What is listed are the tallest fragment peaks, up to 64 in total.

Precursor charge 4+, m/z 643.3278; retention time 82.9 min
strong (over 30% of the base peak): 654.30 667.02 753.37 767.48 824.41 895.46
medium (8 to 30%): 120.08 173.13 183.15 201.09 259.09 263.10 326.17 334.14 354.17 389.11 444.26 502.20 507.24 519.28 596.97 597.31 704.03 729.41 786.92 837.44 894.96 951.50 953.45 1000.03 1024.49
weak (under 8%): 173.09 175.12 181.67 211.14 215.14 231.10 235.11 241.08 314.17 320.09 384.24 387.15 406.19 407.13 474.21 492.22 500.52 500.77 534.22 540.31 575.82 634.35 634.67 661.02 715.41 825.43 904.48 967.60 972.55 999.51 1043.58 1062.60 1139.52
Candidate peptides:
1) EELAEPLDTDGLHLGRPPADAPTR, 0.99
PTMs: none
Formula: C110H176N32O39
Organism: Mycobacterium tuberculosis
Order taken from the database: L3-E5, G11-H13, G15-D20, A21-T23
Explained peaks:
ion	m/z
y_17++ iso1	895.46
y_19+++	667.02
y_17++	894.96
y_4+	444.26
b_3-H2O+	354.17
y_14++	729.41
y_17+++ iso1	597.31
b_2+	259.09
y_18++	951.50
y_19++	1000.03
internal PLD	326.17
y_16++	837.44
y_17+++	596.97
y_15++	786.92
y_10++	519.28
y_1+	175.12
a_2+	231.10
y_11++	575.82
y_18+++	634.67
b_2-H2O+	241.08
internal ELA	314.17
Probably mixed in: FDAEAVFTAC(cam)R [z=2] - b_2+ 263.10, b_3+ 334.14, y_3+ 406.19, y_4+ 507.24, b_5+ 534.22, y_5+ 654.30, y_6+ 753.37, y_7+ 824.41, y_8+ 953.45, y_9+ 1024.49, y_10+ 1139.52

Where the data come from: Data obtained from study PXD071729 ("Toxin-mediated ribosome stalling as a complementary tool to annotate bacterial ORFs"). The sample is from Mycobacterium tuberculosis H37Rv. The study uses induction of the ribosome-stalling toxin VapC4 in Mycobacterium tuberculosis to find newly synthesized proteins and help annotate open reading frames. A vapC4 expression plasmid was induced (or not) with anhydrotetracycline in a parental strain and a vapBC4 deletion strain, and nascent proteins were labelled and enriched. Enzyme: trypsin. Spectra from Orbitrap Eclipse.